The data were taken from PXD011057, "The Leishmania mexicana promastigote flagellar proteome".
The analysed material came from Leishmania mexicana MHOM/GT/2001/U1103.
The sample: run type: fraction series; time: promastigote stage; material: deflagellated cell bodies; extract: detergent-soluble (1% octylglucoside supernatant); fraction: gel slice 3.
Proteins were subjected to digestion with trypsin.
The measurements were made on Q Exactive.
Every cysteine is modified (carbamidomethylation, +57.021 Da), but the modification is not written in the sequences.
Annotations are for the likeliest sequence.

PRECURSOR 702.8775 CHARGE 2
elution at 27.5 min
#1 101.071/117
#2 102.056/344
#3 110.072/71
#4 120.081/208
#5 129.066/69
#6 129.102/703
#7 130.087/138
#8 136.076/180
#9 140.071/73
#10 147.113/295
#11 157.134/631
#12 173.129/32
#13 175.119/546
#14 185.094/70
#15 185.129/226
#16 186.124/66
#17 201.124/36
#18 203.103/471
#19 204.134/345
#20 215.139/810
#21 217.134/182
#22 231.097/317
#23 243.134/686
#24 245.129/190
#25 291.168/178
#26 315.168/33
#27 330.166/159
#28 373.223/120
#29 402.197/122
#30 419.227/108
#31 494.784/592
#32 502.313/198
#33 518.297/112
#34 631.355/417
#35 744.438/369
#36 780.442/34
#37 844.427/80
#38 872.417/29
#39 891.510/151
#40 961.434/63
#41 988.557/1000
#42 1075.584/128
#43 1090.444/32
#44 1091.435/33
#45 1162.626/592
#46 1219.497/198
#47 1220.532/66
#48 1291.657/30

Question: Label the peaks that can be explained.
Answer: 175.119 is y1 | 502.313 is y4 | 631.355 is y5 | 744.438 is y6 | 891.510 is y7 | 988.557 is y8 | 494.784 is y8++ | 1075.584 is y9 | 1162.626 is y10 | 1291.657 is y11 | 243.134 is b2 | 330.166 is b3 | 215.139 is a2 | 185.094 is internal-SP | 217.134 is internal-PF-CO | 245.129 is internal-PF | 101.071 is imm Q | 102.056 is imm E | 120.081 is imm F

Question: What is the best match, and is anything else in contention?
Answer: LESSPFIEQAKR
Conf.: 99%

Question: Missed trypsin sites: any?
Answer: After K11; 1 in total.

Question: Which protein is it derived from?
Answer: Heat shock protein 83-1 (LMXM_32_0312, E9B3L2), residues 474 to 485.